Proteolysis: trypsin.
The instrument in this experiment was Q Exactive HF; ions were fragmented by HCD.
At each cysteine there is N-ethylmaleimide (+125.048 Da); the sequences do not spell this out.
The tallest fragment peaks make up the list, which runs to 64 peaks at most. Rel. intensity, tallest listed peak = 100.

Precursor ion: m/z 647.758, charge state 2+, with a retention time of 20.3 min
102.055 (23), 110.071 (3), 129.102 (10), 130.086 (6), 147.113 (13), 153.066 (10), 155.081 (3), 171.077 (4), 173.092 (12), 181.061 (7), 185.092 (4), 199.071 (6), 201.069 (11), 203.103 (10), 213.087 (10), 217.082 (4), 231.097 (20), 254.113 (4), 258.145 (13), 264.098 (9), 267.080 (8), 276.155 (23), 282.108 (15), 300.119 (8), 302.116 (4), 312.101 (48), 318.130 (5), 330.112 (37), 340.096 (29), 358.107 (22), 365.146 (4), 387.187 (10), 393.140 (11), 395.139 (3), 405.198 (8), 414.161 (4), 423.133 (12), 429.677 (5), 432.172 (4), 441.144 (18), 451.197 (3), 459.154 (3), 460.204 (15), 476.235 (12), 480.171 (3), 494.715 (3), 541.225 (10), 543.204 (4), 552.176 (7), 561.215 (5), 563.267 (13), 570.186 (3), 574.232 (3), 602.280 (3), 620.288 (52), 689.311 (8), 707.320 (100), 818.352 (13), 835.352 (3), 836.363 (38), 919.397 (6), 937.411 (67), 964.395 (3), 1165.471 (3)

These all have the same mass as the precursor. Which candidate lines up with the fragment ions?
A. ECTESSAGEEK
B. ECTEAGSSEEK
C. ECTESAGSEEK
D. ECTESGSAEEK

D fits best. Number of matched b and y ions: 10 for A, 9 for B, 10 for C and 12 for D.

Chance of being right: 99%
Peak labels: y(7) = 707.320 | y(9) = 937.411 | y(6) = 620.288 | y(8) = 836.363 | a(2) = 330.112 | b(2)-H2O = 340.096 | a(1) = 102.055 | y(2) = 276.155 | b(2) = 358.107 | int TE = 231.097 | b(3)-H2O = 441.144 | y(9)-H2O 2+ = 460.204 | y(8)-H2O = 818.352 | y(2)-H2O = 258.145 | y(5) = 563.267 | y(1) = 147.113 | y(4) = 476.235 | y(3)-H2O = 387.187 | int TE-H2O = 213.087 | int TE-CO = 203.103 | y(1)-H2O = 129.102 | y(7)-H2O = 689.311 | y(3) = 405.198 | int TES-H2O = 300.119 | int ES-H2O = 199.071 | y(1)-NH3 = 130.086 | y(9)-H2O = 919.397 | int TES = 318.130 | int ES = 217.082 | b(3) = 459.154 | y(6)-H2O = 602.280 | y(10) = 1165.471 | b(4)-H2O = 570.186 | y(10)-H2O 2+ = 574.232